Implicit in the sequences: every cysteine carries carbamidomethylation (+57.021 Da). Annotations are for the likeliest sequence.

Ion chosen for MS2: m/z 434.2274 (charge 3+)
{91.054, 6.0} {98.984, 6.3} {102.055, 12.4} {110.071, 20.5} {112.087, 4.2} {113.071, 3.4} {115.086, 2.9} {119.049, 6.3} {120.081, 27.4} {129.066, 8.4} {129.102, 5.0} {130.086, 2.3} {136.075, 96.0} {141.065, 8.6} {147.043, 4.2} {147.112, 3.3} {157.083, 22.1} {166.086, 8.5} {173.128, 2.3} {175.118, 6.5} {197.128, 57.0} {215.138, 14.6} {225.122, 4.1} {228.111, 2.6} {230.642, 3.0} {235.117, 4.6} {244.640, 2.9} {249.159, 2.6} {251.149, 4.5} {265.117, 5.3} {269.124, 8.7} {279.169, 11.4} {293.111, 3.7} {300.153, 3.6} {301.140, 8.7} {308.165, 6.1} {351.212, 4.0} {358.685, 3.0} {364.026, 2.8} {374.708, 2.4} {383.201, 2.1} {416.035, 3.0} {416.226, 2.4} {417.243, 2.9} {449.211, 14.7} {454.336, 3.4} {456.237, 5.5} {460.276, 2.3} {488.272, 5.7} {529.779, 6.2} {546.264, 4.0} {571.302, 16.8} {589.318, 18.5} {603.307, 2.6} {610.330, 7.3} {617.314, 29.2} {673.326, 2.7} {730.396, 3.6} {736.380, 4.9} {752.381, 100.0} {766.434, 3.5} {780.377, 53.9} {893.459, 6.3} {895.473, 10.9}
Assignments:
- y1, 166.086
- y2, 279.169
- y3, 416.226
- y5, 610.330
- y6, 766.434
- y7, 895.473
- y8^2+, 529.779
- b2-18, 225.122
- b5-18, 673.326
- a1, 102.055
- a2, 215.138
- internal RPP, 351.212
- internal ERP, 383.201
- internal YER, 449.211
- internal RPPH, 488.272
- internal YERP, 546.264
- imm(H), 110.071
- imm(R-17), 112.087
- imm(F), 120.081
- imm(Y), 136.075
Likeliest peptide: ELYERPPHLF
Reliability: 0.95
Molecular formula: C62H89N15O16; Monoisotopic mass: 1299.6612 Da; Precursor error: -0.6 ppm; Bond coverage: 7 of 9; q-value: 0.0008; Measured neutral mass: 1299.660 Da; Stretches of unproven order: E1-L2

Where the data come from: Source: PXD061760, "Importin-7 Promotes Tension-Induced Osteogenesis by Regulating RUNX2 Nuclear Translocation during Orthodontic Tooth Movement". In terms of species, the sample is from Rattus norvegicus. Sample conditions: material: bone marrow mesenchymal stem cells (lysate); pull-down: IgG control; extract: immunoprecipitate. Digested with trypsin. These spectra were measured on Q Exactive. Multiply charged fragments may be listed at their singly charged m/z, since the data were charge-deconvoluted.